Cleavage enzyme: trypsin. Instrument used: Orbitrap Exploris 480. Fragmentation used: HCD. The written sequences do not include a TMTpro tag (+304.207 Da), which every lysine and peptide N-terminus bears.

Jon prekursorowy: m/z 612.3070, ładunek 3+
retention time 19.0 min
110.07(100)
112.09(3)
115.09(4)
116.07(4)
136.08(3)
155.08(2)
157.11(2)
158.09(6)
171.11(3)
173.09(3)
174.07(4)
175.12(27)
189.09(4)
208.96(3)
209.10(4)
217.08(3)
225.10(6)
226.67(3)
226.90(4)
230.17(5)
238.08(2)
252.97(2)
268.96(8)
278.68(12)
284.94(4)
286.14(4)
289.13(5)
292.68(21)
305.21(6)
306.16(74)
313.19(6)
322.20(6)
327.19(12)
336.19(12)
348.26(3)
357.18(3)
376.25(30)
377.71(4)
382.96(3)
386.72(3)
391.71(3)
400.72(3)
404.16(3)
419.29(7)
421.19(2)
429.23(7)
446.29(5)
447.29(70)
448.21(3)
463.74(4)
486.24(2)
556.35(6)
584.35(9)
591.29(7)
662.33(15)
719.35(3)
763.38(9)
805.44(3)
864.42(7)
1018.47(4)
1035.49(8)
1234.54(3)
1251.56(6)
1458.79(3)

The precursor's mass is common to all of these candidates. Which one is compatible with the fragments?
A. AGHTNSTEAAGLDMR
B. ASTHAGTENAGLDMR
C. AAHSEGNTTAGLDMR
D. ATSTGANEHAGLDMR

C, peptide AAHSEGNTTAGLDMR. The number of matched b and y ions is 7 for A, 7 for B, 17 for C and 6 for D.

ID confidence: near certain, 99%
Matched peaks: 110.07 -> Imm-H | 112.09 -> Imm-R-NH3 | 155.08 -> int. TA-H2O | 157.11 -> y1-H2O | 158.09 -> y1-NH3 | 171.11 -> int. GL | 173.09 -> int. TA | 175.12 -> y1 | 189.09 -> int. SE-CO | 209.10 -> int. AH | 217.08 -> int. SE | 225.10 -> int. HS | 286.14 -> int. GLD | 289.13 -> y2-NH3 | 292.68 -> b3++ | 305.21 -> intact tag | 306.16 -> y2 | 327.19 -> b4-H2O++ | 336.19 -> b4++ | 348.26 -> a1 | 357.18 -> int. AGLD | 376.25 -> b1 | 391.71 -> b5-H2O++ | 400.72 -> b5++ | 404.16 -> y3-NH3 | 419.29 -> a2 | 421.19 -> y3 | 429.23 -> b6++ | 447.29 -> b2 | 486.24 -> b7++ | 556.35 -> a3 | 584.35 -> b3 | 591.29 -> y5 | 662.33 -> y6 | 763.38 -> y7 | 864.42 -> y8 | 1018.47 -> y10-NH3 | 1035.49 -> y10 | 1234.54 -> y12-NH3 | 1251.56 -> y12